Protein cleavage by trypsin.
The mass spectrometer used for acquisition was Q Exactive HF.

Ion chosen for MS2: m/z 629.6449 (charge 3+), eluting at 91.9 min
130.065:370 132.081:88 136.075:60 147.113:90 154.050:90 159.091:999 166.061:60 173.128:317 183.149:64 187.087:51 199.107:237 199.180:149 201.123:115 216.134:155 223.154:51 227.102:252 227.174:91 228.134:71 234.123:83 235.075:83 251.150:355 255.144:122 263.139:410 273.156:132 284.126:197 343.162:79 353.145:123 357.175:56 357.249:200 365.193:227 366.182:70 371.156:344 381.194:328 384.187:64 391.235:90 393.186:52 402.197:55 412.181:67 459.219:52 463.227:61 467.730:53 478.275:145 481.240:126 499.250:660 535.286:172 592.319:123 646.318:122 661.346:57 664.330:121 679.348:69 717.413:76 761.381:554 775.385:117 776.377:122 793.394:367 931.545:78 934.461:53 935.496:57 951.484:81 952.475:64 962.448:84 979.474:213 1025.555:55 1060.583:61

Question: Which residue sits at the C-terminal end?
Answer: Residue: phenylalanine (F).

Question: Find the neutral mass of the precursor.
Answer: 1885.913 Da; that is (m/z − 1.00728) times 3.

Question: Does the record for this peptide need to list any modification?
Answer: Nope.

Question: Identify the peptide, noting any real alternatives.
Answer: LHNLNSNWFPEGSKPF
P(correct): 99%

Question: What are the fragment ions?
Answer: 263.139: y2 +PF, 391.235: y3 +K, 535.286: y5 +GS, 664.330: y6 +E, 761.381: y7 +P, 381.194: y7++, 251.150: b2 +LH, 365.193: b3 +N, 478.275: b4 +L, 592.319: b5 +N, 679.348: b6 +S, 793.394: b7 +N, 979.474: b8 +W, 646.318: y6-H2O, 661.346: b6-H2O, 775.385: b7-H2O, 962.448: b8-NH3, 481.240: b8-H2O++, 223.154: a2, 951.484: a8, 199.107: PE-CO internal, 216.134: SK internal, 227.102: PE internal, 228.134: NL internal, 255.144: GSK-H2O internal, 273.156: GSK internal, 284.126: PEG internal, 371.156: PEGS internal, 402.197: EGSK internal, 499.250: PEGSK internal, 159.091: W immonium